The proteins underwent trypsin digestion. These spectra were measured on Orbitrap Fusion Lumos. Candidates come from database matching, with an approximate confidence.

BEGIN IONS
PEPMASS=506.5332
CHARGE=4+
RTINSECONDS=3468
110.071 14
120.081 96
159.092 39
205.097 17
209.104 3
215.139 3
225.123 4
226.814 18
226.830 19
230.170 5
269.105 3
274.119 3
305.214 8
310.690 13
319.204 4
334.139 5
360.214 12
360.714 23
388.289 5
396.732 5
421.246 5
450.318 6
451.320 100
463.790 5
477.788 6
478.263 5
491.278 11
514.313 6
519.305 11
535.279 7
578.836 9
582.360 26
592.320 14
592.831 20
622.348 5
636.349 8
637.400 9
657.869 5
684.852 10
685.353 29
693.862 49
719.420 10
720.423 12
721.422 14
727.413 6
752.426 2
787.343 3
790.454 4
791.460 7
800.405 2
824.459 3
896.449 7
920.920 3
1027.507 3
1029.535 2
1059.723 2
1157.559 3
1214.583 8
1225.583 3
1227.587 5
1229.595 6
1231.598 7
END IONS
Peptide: [+304.2071]-GEPRPLTESDWK[+304.2071], 99%
Theoretical neutral mass: 2022.1031 Da
Intensity explained: 45%
Observed mass: 2022.104 Da
Order not fixed by the main ion series: G1-E2, P3-P5, T7-E8
Peak identities: {"159.09": "imm(W)", "215.14": "internal LT", "305.21": "whole tag", "310.69": "y2-NH3^2", "319.20": "y2^2", "421.25": "b5^2", "451.32": "y1", "477.79": "b6^2", "491.28": "b2", "519.31": "b7-H2O^2", "535.28": "y6^2", "592.83": "b8^2", "636.35": "b9^2", "637.40": "y2", "684.85": "b10-H2O^2", "685.35": "b10-NH3^2", "693.86": "b10^2", "727.41": "b4-NH3", "752.43": "y3", "824.46": "b5-NH3"}